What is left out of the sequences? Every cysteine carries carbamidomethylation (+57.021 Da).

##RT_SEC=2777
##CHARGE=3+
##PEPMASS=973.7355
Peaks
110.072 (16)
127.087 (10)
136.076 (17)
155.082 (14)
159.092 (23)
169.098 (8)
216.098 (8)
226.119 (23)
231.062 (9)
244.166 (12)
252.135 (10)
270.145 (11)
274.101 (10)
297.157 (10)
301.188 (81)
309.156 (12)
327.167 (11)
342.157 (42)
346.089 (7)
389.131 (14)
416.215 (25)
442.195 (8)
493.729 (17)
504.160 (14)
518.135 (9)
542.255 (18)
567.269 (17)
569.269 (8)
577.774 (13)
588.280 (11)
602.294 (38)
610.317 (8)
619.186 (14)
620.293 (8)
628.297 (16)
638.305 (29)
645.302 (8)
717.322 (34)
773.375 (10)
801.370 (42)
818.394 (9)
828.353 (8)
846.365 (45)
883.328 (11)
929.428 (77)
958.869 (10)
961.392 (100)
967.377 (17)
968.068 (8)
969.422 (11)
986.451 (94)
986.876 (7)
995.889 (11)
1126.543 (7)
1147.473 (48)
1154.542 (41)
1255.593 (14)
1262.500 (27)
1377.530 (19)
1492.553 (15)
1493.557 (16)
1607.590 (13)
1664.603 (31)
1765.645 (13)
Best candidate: FGHPQAYQGPATGDDDDWDEDWDGPK
P(correct): 99%
Elemental formula: C128H167N33O47
Error: +5.3 ppm
Source protein: Sorting nexin-9 (SNX9, Q9Y5X1)
Precursor neutral mass: 2918.185 Da
Fragment matches:
110.072  Imm-H
127.087  int(GP-CO)
136.076  Imm-Y
155.082  int(GP)
159.092  Imm-W
169.098  int(PA)
226.119  int(PQ)
231.062  int(DD)
244.166  y(2)
252.135  int(PAT-H2O)
270.145  int(PAT)
297.157  int(PQA)
301.188  y(3)
327.167  int(GPAT)
342.157  b(3)
346.089  int(DDD)
389.131  int(TGDD)
416.215  y(4)
442.195  int(PATGD)
493.729  b(9)²⁺
542.255  b(10)²⁺
567.269  b(5)
577.774  b(11)²⁺
588.280  int(PQAYQ)
602.294  y(5)
620.293  b(6)-H2O
628.297  b(12)²⁺
638.305  b(6)
645.302  int(PQAYQG)
717.322  y(6)
773.375  a(7)
801.370  b(7)
828.353  y(7)-H2O
846.365  y(7)
883.328  y(15)²⁺
929.428  b(8)
958.869  y(17)-NH3²⁺
961.392  y(8)
967.377  y(17)²⁺
969.422  b(9)-NH3
986.451  b(9)
986.876  y(18)-H2O²⁺
995.889  y(18)²⁺
1126.543  a(11)
1147.473  y(9)
1154.542  b(11)
1255.593  b(12)
1262.500  y(10)
1377.530  y(11)
1492.553  y(12)
1493.557  y(12) 13C
1607.590  y(13)
1664.603  y(14)
1765.645  y(15)

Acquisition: Sample organism: Homo sapiens. The technique used to fragment the peptides was HCD.